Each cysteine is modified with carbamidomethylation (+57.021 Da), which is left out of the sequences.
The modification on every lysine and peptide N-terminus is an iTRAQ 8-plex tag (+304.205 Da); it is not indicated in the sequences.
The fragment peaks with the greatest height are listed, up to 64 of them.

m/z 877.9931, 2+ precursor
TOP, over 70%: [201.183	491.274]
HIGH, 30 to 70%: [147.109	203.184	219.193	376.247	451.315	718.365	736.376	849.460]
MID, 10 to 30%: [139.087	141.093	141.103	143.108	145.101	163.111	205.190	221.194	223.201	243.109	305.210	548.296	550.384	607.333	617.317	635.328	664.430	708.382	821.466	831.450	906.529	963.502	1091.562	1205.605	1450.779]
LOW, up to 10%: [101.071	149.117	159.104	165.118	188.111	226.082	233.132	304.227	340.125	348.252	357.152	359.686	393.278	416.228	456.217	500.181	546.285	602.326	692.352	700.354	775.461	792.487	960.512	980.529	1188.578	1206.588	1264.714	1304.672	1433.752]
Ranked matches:
1) ADGSTINQNVK [99%]
Chemical formula: C60[13C]14H127N21[15N]2O25
Calculated mass: 1753.9784 Da
Precursor mass error: -3.8 ppm
Bond coverage: 10 of 10
Order not shown by the fragments: none
Fragment matches: y1 451.315, y2 550.384, y3 664.430, y4 792.487, y5 906.529, y9 1264.714, b1 376.247, b2 491.274, b3 548.296, b4 635.328, b5 736.376, b6 849.460, b7 963.502, b8 1091.562, b9 1205.605, b10 1304.672, y4-NH3 775.461, b4-H2O 617.317, b5-H2O 718.365, b6-H2O 831.450, b9-NH3 1188.578, a1 348.252, a4 607.333, a5 708.382, a6 821.466, internal-NQ 243.109, internal-NQN 357.152, internal-NQNV 456.217, immonium Q 101.071, intact tag 305.210

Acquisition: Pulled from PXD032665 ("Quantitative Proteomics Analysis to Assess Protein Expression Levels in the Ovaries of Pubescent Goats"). The sample originates from Capra hircus. Ovarian proteins extracted, trypsin digested, iTRAQ labelled and pooled; Easy-nLC 1200 C18 nano-LC (60 min gradient) coupled to Orbitrap Exploris 480, nano-ESI positive, data-dependent acquisition with HCD. Conditions of this sample: strain: Anhui white goat; material: ovary; itraq mix: prepubertal and pubertal ovaries. Protease used: trypsin.